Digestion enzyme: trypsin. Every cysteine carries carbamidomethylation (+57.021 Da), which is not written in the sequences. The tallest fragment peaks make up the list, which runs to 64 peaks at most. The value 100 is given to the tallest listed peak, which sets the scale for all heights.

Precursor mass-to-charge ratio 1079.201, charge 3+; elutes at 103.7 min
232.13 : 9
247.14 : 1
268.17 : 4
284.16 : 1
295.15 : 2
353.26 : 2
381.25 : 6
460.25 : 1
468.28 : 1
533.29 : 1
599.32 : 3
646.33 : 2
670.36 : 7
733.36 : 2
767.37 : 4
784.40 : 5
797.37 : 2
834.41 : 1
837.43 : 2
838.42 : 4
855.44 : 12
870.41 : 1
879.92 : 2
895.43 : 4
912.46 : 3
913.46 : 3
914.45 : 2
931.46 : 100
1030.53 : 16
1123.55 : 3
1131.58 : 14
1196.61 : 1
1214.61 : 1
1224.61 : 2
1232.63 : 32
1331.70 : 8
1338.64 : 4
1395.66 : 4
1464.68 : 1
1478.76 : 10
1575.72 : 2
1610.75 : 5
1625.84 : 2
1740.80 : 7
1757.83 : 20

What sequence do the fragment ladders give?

The precursor at m/z 1079.201, charge 3+, has a neutral mass of 3234.581 Da.

In the y series, reading runs from the C-terminus and begins at water plus a proton (19.018):
y ion 460.25: +441.23 = a stretch that the mass alone does not identify
y ion 646.33: +186.08 = W
y ion 733.36: +87.03 = S
y ion 834.41: +101.05 = T
y ion 931.46: +97.05 = P
y ion 1030.53: +99.07 = V
y ion 1131.58: +101.05 = T
y ion 1232.63: +101.05 = T
y ion 1331.70: +99.07 = V
y ion 1478.76: +147.06 = F
y ion 1625.84: +147.08 = F
Beyond the last y ion, up to the whole peptide (MH+): 1609.75 = a stretch that the mass alone does not identify

Reading the b ions from the N-terminus, with a proton (1.007) as the start:
b ion 268.17: +267.16 = a stretch that the mass alone does not identify
b ion 381.25: +113.08 = L/I
b ion 468.28: +87.03 = S
b ion 599.32: +131.04 = M
b ion 670.36: +71.04 = A
b ion 784.40: +114.04 = N
b ion 855.44: +71.04 = A
b ion 912.46: +57.02 = G
b ion 1123.55: +211.09 = possibly N + P (order not shown)
b ion 1224.61: +101.06 = T
b ion 1338.64: +114.03 = N
b ion 1395.66: +57.02 = G
b ion 1610.75: +215.09 = possibly N + T, or Q + S (order not shown)
b ion 1757.83: +147.08 = F

These singly charged ions give only part of the sequence: <267.16>LSMANAG<211.09>TNG<215.09>FFVTTVPTSW<441.23>. Leu and Ile weigh the same, so both are written L.

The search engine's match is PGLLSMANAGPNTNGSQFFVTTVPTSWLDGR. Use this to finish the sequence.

Gap 267.16 -> PGL (267.158)
Gap 211.09 -> PN (211.096)
Gap 215.09 -> SQ (215.091)
Gap 441.23 -> LDGR (441.234)
Peptide mass: 3234.577 Da (calculated).

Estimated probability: 0.99
Fragment matches:
  247.14 internal FV
  268.17 b3
  295.15 internal FF
  353.26 a4
  381.25 b4
  460.25 y4
  468.28 b5
  599.32 b6
  646.33 y5
  670.36 b7
  733.36 y6
  767.37 b8-NH3
  784.40 b8
  834.41 y7
  837.43 b9-H2O
  838.42 b9-NH3
  855.44 b9
  895.43 b10-NH3
  912.46 b10
  913.46 y8-H2O
  914.45 y8-NH3
  931.46 y8
  1030.53 y9
  1123.55 b12
  1131.58 y10
  1196.61 a13
  1214.61 y11-H2O
  1224.61 b13
  1232.63 y11
  1331.70 y12
  1338.64 b14
  1395.66 b15
  1464.68 b16-H2O
  1478.76 y13
  1610.75 b17
  1625.84 y14
  1740.80 b18-NH3
  1757.83 b18